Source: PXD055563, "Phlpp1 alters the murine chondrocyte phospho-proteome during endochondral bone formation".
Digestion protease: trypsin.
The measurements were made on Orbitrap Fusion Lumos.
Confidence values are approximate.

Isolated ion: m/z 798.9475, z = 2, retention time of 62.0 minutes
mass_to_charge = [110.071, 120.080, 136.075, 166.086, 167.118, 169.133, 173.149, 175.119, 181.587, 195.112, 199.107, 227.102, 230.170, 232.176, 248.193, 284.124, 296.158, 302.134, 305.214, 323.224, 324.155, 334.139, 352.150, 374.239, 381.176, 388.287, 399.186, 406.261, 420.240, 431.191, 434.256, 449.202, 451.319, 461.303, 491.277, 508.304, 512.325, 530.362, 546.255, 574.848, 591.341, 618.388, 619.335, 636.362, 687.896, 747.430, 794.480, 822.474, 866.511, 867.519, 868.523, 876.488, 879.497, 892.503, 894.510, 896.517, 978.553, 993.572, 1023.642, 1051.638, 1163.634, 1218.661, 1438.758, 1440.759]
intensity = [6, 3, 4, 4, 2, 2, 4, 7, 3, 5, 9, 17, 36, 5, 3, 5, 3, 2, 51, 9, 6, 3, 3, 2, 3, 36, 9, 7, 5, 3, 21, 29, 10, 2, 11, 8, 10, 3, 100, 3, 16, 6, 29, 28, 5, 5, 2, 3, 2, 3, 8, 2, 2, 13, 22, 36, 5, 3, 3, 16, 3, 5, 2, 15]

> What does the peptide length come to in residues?
9 residues in total.

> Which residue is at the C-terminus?
F, that is, phenylalanine.

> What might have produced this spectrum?
(+304.21)-EGQK(+304.21)PPEGF, near certain

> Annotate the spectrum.
ion	m/z
y1	166.086
y3	352.150
y4	449.202
y5	546.255
y6	978.553
y8	1163.634
b1	434.256
b2	491.277
b3	619.335
b4	1051.638
b5²⁺	574.848
b7²⁺	687.896
y3-H2O	334.139
y4-H2O	431.191
a1	406.261
a3	591.341
a4	1023.642
PEG internal	284.124
PPE internal	324.155
PPEG internal	381.176
GQK(+304.21) internal	618.388
Imm-F	120.080
whole tag	305.214

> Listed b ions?
b1, b2, b3, b4, b5 and b7.